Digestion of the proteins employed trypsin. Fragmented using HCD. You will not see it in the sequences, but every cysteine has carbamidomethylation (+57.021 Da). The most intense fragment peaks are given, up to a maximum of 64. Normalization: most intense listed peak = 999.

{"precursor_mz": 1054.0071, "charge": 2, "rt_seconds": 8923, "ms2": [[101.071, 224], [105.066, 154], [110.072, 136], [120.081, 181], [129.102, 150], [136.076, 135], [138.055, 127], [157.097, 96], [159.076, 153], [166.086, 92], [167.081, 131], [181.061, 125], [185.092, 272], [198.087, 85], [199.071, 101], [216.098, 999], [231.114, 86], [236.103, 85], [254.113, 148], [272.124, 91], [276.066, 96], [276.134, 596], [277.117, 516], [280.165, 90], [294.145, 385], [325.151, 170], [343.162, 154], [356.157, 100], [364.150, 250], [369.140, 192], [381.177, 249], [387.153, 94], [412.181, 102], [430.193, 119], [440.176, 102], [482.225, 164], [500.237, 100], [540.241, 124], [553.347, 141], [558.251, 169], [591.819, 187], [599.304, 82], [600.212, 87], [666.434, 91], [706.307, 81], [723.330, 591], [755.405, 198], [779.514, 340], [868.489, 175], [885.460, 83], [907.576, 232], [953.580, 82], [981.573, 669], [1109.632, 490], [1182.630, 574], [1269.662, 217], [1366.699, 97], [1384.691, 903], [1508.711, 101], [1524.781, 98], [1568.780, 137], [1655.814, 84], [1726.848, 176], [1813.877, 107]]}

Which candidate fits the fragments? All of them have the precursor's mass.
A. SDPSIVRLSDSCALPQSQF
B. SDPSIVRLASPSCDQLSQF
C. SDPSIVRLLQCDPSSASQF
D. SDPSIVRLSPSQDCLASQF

Answer: C (SDPSIVRLLQCDPSSASQF). b and y ions that find a matching peak: 11 for A, 11 for B, 18 for C and 12 for D.

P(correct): 99%
Interpreted peaks:
m/z 101.071: imm. Q
m/z 120.081: imm. F
m/z 157.097: PS-CO internal
m/z 159.076: SA internal
m/z 166.086: y1
m/z 167.081: PS-H2O internal
m/z 185.092: PS internal
m/z 198.087: SQ-H2O internal
m/z 216.098: SQ internal
m/z 272.124: a3
m/z 276.066: CD internal
m/z 276.134: y2-H2O
m/z 277.117: y2-NH3
m/z 294.145: y2
m/z 343.162: PSSA internal
m/z 364.150: y3-NH3
m/z 369.140: b4-H2O
m/z 381.177: y3
m/z 387.153: b4
m/z 430.193: PSSAS internal
m/z 482.225: b5-H2O
m/z 500.237: b5
m/z 553.347: PSIVR internal
m/z 558.251: PSSASQ internal
m/z 599.304: b6
m/z 666.434: PSIVRL internal
m/z 706.307: y7-NH3
m/z 723.330: y7
m/z 755.405: b7
m/z 868.489: b8
m/z 953.580: a9
m/z 981.573: b9
m/z 1109.632: b10
m/z 1269.662: b11
m/z 1384.691: b12
m/z 1508.711: y13
m/z 1568.780: b14
m/z 1655.814: b15
m/z 1726.848: b16
m/z 1813.877: b17